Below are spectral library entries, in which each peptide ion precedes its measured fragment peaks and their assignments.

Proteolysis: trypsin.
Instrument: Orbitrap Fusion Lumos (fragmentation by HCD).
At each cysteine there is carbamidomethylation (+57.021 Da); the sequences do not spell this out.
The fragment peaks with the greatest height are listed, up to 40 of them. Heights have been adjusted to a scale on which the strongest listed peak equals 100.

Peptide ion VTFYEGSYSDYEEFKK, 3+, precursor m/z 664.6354
120.0812 76 imm. F
128.1074 27
129.1027 34 y1-18
136.0762 100 imm. Y
147.1133 19 y1
173.1291 65 a2
183.1135 15 b2-18
185.1655 12
201.1240 44 b2
221.1293 30 int. TF-28
235.1450 17
244.1090 15
249.1243 14 int. TF
265.1193 56 int. YE-28
283.1453 51 int. FY-28
293.1145 79 int. YE
311.1403 19 int. FY
330.1828 17 b3-18
456.1787 24
591.2834 55
676.8068 24 y11^2
704.3676 16
732.3234 18 y12-18^2
741.3284 26 y12^2
775.4052 50
822.8600 49 y13^2
843.4283 15 y6
872.4495 11
874.4730 24
876.4786 15
896.3943 39 y14^2
946.9191 18 y15^2
958.4561 14 y7
971.5189 14
982.5234 19
1037.5371 39
1045.4880 30 y8
1208.5508 17 y9
1352.6051 27 y11
1481.6486 14 y12
Match probability: 99%

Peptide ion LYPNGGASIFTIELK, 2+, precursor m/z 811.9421
115.0870 12
120.0812 65 imm. F
129.1027 62 y1-18
130.0867 16 y1-17
136.0762 100 imm. Y
143.1184 23
147.1133 32 y1
159.0922 22
169.1341 18
171.1133 17
175.1196 20
185.1655 26
197.1291 23 int. TI-18
199.1811 13
201.1240 16 int. SI
212.1037 50 int. PN
215.1398 17 int. TI
228.1351 16
242.1509 39
249.1606 49 a2
260.1978 27 y2
269.1256 14 int. PNG
277.1557 13 b2
313.1884 32
380.1584 15
385.1370 14
389.2411 12 y3
603.3712 16 y5
664.8663 14 y13-18^2
665.3625 18 y13-17^2
673.8716 67 y13^2
750.4416 30 y6
809.9295 14
863.5250 12 y7
912.5536 26
950.5570 28 y8
1000.9651 22
1135.6373 29 y11
1249.6792 22 y12
1346.7336 17 y13
Match probability: 99%

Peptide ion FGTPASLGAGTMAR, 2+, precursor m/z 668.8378
102.0554 32
110.0718 21
120.0813 31 imm. F
129.1028 47
133.0435 27
136.0763 47
141.1028 20
147.1134 25
169.0978 19
169.1342 20
173.1291 35
175.1196 17 y1
183.1135 96
201.1241 84
205.0989 17 b2
211.1086 22
218.1508 26
227.1035 17
229.1192 16
232.1125 15
241.0829 23
259.0935 34
262.0868 15
268.1667 17
356.1469 25
386.2054 22
427.1845 17
516.2712 25 y11^2
573.2904 100
663.3269 49 y7
751.3674 17
771.4027 55
776.4098 19 y8
783.4276 16
850.9152 30
863.4432 38 y9
896.5477 31
913.4768 20
934.4807 20 y10
1031.5298 28 y11
Match probability: 99%